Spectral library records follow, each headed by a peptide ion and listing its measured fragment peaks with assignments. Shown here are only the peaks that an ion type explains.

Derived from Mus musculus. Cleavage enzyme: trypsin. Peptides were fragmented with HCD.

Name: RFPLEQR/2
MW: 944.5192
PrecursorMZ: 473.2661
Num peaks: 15
70.066 41 Imm-P
84.045 15 Imm-E-18
86.097 100 Imm-L/I
101.071 12 Imm-Q
102.055 14 Imm-E
112.087 8 Imm-R-17
120.081 31 Imm-F
157.108 7 y1-18
158.092 8 y1-17
175.119 49 y1
303.177 22 y2
464.756 22 precursor-17^2+
514.306 8 b4
642.351 5 y5
643.353 9 b5
Confidence: 0.98

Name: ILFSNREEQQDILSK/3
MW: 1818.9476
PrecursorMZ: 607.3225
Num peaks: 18
129.102 40 y1-18
130.086 12 y1-17
147.113 23 y1
173.129 6 LS-28 internal
199.180 68 a2
201.123 10 LS internal
227.176 26 b2
229.118 10 DI internal
234.145 28 y2
347.230 16 y3
460.312 10 y4
723.863 22 y12^2+
731.427 6 b6
788.885 8 y13-17^2+
797.397 100 y13^2+
845.432 6 y14-17^2+
853.939 34 y14^2+
1360.661 11 b11
Confidence: 0.99

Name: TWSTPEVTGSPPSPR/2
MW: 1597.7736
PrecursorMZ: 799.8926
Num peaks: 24
159.092 6 Imm-W
173.128 5 VT-28 internal
175.119 17 y1
199.108 6 TP internal
201.123 5 VT internal
227.103 14 PE internal
260.139 58 a2
272.171 8 y2
288.134 62 b2
326.170 9 PEV internal
357.154 16 b3-18
375.165 7 b3
427.219 8 TPEV internal
458.202 14 b4-18
536.279 5 y5-17
553.309 35 y5
562.290 17 y11^2+
612.810 4 y12^2+
697.359 22 y7
897.477 17 y9
1026.521 7 y10
1123.572 100 y11
1224.618 9 y12
1311.653 37 y13
Confidence: 0.99